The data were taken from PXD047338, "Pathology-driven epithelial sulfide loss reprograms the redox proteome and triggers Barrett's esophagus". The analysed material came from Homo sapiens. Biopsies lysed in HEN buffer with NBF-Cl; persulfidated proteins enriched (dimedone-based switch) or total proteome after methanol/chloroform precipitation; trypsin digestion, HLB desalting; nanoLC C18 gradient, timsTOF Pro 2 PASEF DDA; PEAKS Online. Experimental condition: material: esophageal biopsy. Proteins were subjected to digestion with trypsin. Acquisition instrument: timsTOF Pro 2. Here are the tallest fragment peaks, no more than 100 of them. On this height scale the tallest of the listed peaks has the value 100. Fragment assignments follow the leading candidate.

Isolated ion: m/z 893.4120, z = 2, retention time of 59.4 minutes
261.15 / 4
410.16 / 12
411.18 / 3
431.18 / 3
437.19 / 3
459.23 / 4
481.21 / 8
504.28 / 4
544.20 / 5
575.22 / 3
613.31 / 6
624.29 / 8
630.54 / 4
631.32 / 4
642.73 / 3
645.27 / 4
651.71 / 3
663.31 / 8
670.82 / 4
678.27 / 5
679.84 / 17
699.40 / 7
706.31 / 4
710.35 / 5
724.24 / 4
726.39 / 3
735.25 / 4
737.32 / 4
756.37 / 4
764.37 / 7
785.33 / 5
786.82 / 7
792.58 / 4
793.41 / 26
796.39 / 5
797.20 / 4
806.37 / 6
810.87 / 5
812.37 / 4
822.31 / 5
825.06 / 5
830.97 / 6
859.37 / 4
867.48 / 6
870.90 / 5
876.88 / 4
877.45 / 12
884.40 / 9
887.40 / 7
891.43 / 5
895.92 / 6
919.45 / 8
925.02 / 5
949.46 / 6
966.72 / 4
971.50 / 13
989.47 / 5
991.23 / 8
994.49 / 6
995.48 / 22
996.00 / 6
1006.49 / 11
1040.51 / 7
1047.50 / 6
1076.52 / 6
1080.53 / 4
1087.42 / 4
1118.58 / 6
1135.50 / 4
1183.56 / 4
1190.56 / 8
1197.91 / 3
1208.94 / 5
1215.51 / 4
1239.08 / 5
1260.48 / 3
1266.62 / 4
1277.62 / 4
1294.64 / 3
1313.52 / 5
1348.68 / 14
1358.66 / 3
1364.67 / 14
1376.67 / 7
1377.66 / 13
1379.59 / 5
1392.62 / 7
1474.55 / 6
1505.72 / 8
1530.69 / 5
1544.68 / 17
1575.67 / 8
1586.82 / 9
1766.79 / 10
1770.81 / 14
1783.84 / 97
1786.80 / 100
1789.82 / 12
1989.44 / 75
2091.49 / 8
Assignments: 410.16 = y3 +EDF, 1087.42 = y9, 1215.51 = y10 +K, 1544.68 = y13 +SEL, 699.40 = b6, 1190.56 = b10, 1277.62 = b11 +S, 1376.67 = b12 +V, 1505.72 = b13 +E, 810.87 = b14 2+ +D, 822.31 = y7-NH3, 1358.66 = b12-H2O, 679.84 = b12-H2O 2+, 1348.68 = a12, 884.40 = precursor-H2O 2+
Assignment: LQSELKTM(ox)QDSVEDF
Certainty: 0.80
Also possible: none in contention